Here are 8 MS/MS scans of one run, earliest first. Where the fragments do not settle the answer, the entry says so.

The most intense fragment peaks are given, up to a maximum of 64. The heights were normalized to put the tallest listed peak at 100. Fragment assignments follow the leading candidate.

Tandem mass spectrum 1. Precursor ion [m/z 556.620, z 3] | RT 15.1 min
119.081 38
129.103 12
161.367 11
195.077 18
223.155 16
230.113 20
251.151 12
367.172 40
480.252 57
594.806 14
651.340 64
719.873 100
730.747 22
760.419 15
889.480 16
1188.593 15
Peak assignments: {"y5": 760.419, "y6 +E": 889.480, "y9 +GNQ": 1188.593, "y9++": 594.806, "y10++ +I": 651.340, "y11++ +H": 719.873, "b2 +TQ": 230.113, "b3 +H": 367.172, "b4 +I": 480.252, "y1-H2O": 129.103, "internal HI-CO": 223.155, "internal HI": 251.151}
Possible peptides: {"TQHIGNQEENKK(gg)K": "45%", "TQHIGNQEENK(gg)KK": "40%"}

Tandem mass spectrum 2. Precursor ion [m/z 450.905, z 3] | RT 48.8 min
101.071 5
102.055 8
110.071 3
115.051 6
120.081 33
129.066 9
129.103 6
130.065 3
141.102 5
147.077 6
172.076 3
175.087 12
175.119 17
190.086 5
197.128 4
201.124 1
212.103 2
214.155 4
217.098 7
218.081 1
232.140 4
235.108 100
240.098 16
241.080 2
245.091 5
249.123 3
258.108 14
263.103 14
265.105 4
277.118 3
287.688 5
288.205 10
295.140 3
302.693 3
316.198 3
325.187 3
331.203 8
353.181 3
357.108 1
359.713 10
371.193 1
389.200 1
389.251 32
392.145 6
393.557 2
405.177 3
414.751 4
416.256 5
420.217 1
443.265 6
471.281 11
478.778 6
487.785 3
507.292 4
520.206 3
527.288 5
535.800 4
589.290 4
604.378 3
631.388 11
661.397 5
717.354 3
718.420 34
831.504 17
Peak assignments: {"y1 +R": 175.119, "y2 +I": 288.205, "y3 +T": 389.251, "y4 +K(gg)": 631.388, "y4++": 316.198, "y5 +S": 718.420, "y5++": 359.713, "y6 +I": 831.504, "y6++": 416.256, "b2 +DF": 263.103, "b3 +E": 392.145, "b4 +Q": 520.206, "y7-H2O++": 471.281, "y8-H2O++": 535.800, "b2-H2O": 245.091, "a2": 235.108, "internal IS": 201.124, "internal EQ-H2O": 240.098, "internal FE-CO": 249.123, "internal EQ": 258.108, "internal FE": 277.118, "internal EQI-H2O": 353.181, "internal EQI": 371.193, "internal FEQ": 405.177, "internal ISK(gg)": 443.265, "immonium Q": 101.071, "immonium E": 102.055, "immonium F": 120.081}
Possible peptides: {"DFEQISK(gg)TIR": "99%"}
Calculated mass: 1349.6939 Da
Stretches of unproven order: D1-F2

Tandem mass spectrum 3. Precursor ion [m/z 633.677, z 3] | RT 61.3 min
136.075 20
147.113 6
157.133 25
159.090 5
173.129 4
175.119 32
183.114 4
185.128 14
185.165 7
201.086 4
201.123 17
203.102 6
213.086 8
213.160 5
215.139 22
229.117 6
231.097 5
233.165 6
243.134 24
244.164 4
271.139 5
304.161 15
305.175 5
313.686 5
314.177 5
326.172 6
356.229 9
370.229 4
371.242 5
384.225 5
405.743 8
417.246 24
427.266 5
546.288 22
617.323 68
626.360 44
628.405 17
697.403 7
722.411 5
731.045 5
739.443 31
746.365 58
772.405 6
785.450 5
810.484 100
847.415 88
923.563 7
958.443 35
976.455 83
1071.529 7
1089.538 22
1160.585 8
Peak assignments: {"y1 +R": 175.119, "y2 +E": 304.161, "y3 +L": 417.246, "y4 +E": 546.288, "y5 +A": 617.323, "y6 +E": 746.365, "y7 +T": 847.415, "y8 +E": 976.455, "y9 +I": 1089.538, "y10 +A": 1160.585, "y14++": 772.405, "b2 +LK(gg)": 356.229, "b3 +A": 427.266, "b5 +QA": 626.360, "b5++": 313.686, "b6 +L": 739.443, "b6++": 370.229, "b7 +A": 810.484, "b7++": 405.743, "b8 +I": 923.563, "y8-H2O": 958.443, "y9-H2O": 1071.529, "b5-NH3++": 305.175, "b6-NH3": 722.411, "internal AL-CO": 157.133, "internal AL": 185.128, "internal EA": 201.086, "internal ET-CO": 203.102, "internal ET-H2O": 213.086, "internal IE-CO": 215.139, "internal ET": 231.097, "internal IE": 243.134, "internal AQA": 271.139, "internal AQAL": 384.225}
Possible peptides: {"LK(gg)AQALAIETEAELER": "99%"}
Calculated mass: 1898.0109 Da
Stretches of unproven order: L1-K2, Q4-A5

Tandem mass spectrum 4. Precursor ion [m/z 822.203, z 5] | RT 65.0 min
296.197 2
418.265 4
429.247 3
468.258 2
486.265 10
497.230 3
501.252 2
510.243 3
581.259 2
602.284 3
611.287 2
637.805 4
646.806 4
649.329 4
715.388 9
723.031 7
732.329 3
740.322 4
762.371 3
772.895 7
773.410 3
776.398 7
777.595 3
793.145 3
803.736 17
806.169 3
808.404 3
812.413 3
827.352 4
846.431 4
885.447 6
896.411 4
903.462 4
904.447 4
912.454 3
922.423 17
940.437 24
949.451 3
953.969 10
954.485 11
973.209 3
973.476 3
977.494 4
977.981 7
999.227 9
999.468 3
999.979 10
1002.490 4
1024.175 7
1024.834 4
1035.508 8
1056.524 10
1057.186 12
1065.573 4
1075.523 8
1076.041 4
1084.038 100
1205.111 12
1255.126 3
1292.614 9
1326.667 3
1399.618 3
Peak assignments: {"y4": 418.265, "y13++": 715.388, "y14++ +D": 772.895, "y15++ +F": 846.431, "y16++ +N": 903.462, "y17++ +T": 953.969, "y18++ +Y": 1035.508, "y19++ +P": 1084.038, "y19+++": 723.031, "y20++ +K(gg)": 1205.111, "y20+++": 803.736, "y23++ +GSV": 1326.667, "y27+++": 1024.175, "y28+++ +P": 1056.524, "b9": 940.437, "b12++ +PPS": 611.287, "b13 +A": 1292.614, "b13++": 646.806, "y19-NH3++": 1075.523, "b3-H2O": 296.197, "b9-H2O": 922.423, "b10-H2O++": 510.243, "b12-H2O++": 602.284, "b13-H2O++": 637.805, "internal SVK(gg)": 429.247, "internal GSVK(gg)": 486.265}
Possible peptides: {"LSLEGDHSTPPSAYGSVK(gg)PYTNFDAERDALNIETAVK": "90%"}
Calculated mass: 4105.9869 Da
Stretches of unproven order: L1-T9, P11-S12, G15-V17, A25-E33, T34-K37

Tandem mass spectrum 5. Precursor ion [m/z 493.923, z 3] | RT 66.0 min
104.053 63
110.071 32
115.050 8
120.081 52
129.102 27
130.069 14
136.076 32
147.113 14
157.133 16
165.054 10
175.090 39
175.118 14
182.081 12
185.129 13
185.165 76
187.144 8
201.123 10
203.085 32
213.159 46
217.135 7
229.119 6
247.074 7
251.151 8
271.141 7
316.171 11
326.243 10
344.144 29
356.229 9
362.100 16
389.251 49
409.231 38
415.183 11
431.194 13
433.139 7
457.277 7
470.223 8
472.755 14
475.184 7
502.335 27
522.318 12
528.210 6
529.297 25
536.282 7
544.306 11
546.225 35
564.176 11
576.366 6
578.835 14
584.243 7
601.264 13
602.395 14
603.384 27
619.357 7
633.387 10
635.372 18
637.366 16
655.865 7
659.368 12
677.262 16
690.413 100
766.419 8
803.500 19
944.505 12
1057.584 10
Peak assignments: {"y1 +K": 147.113, "y2 +K(gg)": 389.251, "y3 +L": 502.335, "y4 +T": 603.384, "y5 +S": 690.413, "y6 +I": 803.500, "b2 +MA": 203.085, "b3 +L": 316.171, "b4 +D": 431.194, "b5 +D": 546.225, "b6 +M": 677.262, "y1-H2O": 129.102, "b5-H2O": 528.210, "a2": 175.090, "internal LDD": 344.144, "internal DDM": 362.100, "internal ALDD": 415.183, "internal TLK(gg)": 457.277, "internal LDDM": 475.184, "internal STLK(gg)": 544.306, "immonium M": 104.053}
Possible peptides: {"MALDDMISTLK(gg)K": "99%"}
Calculated mass: 1478.7473 Da
Stretches of unproven order: M1-A2
Apparently also in the isolation window: LVLVLGDLHIPHR, charge 3, m/z 494.64; its peaks: y1 175.118, b2 213.159, b3 326.243, y3 409.231, y4 522.318, y8 944.505, y9 1057.584

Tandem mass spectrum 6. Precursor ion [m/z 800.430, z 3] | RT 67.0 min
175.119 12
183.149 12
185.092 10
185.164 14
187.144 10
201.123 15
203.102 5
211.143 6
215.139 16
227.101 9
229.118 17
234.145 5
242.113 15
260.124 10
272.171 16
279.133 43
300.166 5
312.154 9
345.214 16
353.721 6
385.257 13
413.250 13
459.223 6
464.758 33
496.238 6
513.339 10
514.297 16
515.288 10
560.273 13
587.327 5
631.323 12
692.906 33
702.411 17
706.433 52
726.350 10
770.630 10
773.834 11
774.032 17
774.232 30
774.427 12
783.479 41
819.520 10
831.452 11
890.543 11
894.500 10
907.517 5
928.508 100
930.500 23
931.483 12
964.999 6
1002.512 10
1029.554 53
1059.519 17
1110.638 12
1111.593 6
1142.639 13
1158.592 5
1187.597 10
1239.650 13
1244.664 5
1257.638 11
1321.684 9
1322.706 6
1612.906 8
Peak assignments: {"y6": 702.411, "y7 +E": 831.452, "y8 +P": 928.508, "y8++": 464.758, "y9 +T": 1029.554, "y10 +I": 1142.639, "b2 +GK(gg)": 300.166, "b3 +L": 413.250, "b4 +T": 514.297, "b8": 894.500, "b11 +DFT": 1257.638, "a2": 272.171, "a3": 385.257, "internal PVD": 312.154, "internal PVDF": 459.223, "internal PSPVD": 496.238, "internal PVDFT": 560.273}
Possible peptides: {"GK(gg)LTPSPVDFTITPETLQNVK": "90%"}
Calculated mass: 2398.2744 Da
Stretches of unproven order: G1-K2, P5-V8, D9-T11, T16-K21
Apparently also in the isolation window: TTGIVM(ox)DSGDGVTHTVPIYEGYALPHAILR, charge 4, m/z 800.65; its peaks: y1 175.119, b2 203.102, b3 260.124, y6 706.433, y7 819.520, y10 1110.638

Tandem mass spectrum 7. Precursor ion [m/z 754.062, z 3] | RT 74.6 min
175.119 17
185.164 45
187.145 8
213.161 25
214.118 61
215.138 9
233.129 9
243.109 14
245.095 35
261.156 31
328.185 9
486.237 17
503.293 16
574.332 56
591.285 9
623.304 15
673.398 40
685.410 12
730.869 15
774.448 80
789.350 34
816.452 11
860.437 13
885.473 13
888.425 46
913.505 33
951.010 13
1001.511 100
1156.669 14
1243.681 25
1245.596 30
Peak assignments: {"y2 +NK": 261.156, "y3 +K(gg)": 503.293, "y4 +A": 574.332, "y5 +V": 673.398, "y6 +T": 774.448, "b2 +VL": 213.161, "b3 +D": 328.185, "b7": 888.425, "b8 +L": 1001.511, "b10 +PM(ox)": 1245.596, "b10++": 623.304, "y7-NH3": 885.473, "a2": 185.164, "internal PM(ox)": 245.095, "internal PM(ox)LQ": 486.237}
Possible peptides: {"VLDFEHFLPM(ox)LQTVAK(gg)NK": "99%"}
Calculated mass: 2259.1722 Da
Stretches of unproven order: V1-L2, F4-F7, P9-M10, L11-Q12, N17-K18

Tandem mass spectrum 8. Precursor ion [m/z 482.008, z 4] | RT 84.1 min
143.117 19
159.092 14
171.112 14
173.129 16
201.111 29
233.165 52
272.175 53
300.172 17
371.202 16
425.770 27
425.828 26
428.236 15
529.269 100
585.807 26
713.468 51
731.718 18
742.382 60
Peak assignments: {"y3 +SHK": 371.202, "y5 +EK(gg)": 742.382, "y6++ +I": 428.236, "y8++ +DS": 529.269, "y9++ +I": 585.807, "b2 +WI": 300.172, "a2": 272.175, "immonium W": 159.092}
Possible peptides: {"WIIDNIIDSIEK(gg)SHK": "90%"}
Calculated mass: 1924.0054 Da
Stretches of unproven order: W1-I2, I3-I6, D8-S9, E11-K12, S13-K15

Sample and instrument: This one is from Mus musculus. Sample details: material: macrophages; treatment: lipopolysaccharide; extract: K-ε-GG ubiquitin remnant peptide enrichment. Digestion enzyme: trypsin. Acquired on Q Exactive with HCD.